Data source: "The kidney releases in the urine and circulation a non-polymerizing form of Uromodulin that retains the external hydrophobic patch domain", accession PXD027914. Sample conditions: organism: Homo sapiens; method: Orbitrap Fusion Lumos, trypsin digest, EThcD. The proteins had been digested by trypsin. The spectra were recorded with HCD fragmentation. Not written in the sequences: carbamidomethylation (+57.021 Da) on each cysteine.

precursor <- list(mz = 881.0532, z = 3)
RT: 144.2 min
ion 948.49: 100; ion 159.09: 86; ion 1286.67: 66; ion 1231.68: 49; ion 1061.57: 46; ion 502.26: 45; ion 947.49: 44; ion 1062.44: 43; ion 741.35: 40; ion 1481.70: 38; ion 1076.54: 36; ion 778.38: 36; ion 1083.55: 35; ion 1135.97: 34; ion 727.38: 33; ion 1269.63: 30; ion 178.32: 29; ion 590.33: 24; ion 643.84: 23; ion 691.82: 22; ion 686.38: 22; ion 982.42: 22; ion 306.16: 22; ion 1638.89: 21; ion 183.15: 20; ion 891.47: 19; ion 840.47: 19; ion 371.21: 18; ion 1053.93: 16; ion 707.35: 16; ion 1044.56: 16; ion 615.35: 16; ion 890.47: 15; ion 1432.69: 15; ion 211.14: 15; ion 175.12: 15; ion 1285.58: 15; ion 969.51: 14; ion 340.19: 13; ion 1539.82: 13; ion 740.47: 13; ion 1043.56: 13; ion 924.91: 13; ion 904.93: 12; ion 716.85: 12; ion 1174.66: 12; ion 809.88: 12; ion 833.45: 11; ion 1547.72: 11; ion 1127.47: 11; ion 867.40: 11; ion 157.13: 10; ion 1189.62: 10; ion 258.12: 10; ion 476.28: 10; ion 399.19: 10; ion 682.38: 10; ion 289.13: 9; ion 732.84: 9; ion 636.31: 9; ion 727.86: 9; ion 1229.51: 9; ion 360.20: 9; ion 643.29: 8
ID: LAWFCDDDADYWNELHNSLTR (confident, 99%)
Calculated mass: 2640.1340 Da
Share of listed intensity explained: 34%
Bond coverage: 16 of 20
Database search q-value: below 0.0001
Measured neutral mass: 2640.138 Da
Order taken from the database: L1-W3, S18-T20
Assigned peaks: 157.13 [a_2]; 159.09 [immonium W]; 175.12 [y_1]; 371.21 [b_3]; 476.28 [y_4]; 590.33 [y_5]; 716.85 [y_11(2+)]; 727.38 [y_6]; 809.88 [y_13(2+)]; 840.47 [y_7]; 867.40 [y_14(2+)]; 924.91 [y_15(2+)]; 969.51 [y_8]; 982.42 [y_16(2+)]; 1053.93 [y_17-17(2+)]; 1062.44 [y_17(2+)]; 1083.55 [y_9]; 1127.47 [y_18-17(2+)]; 1135.97 [y_18(2+)]; 1269.63 [y_10]; 1432.69 [y_11]; 1547.72 [y_12]
Probably co-isolated: NYAEHAKELDNPVPTEPLLFIKPGSCVVPLEGGFAIPTER, charge 5, m/z 881.86; its peaks: 502.26 [y_4]; 615.35 [y_5]; 686.38 [y_6]; 833.45 [y_7]; 890.47 [y_8]; 947.49 [y_9]; 1076.54 [y_10]; 1189.62 [y_11]; 1285.58 [b_11]; 1286.67 [y_12]; 1481.70 [b_13]